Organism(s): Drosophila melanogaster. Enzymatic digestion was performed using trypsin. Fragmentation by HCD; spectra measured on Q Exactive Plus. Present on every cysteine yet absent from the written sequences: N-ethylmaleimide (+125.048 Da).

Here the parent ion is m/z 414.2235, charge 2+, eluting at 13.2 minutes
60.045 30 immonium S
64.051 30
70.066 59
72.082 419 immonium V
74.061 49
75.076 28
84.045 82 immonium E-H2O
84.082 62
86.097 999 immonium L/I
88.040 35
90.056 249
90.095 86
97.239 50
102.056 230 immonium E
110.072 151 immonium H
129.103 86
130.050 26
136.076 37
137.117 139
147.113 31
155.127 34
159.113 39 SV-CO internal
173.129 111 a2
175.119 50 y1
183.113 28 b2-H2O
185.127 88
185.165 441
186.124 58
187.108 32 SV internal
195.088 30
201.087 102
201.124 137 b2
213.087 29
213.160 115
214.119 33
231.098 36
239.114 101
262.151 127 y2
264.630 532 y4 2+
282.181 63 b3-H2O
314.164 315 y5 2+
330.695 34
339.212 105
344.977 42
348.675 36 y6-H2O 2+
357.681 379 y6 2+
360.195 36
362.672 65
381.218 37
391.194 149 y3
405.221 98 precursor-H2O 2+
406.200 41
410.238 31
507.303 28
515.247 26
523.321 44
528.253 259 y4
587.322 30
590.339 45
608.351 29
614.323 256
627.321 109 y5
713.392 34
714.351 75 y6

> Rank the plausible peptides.
LSVHESR [99%]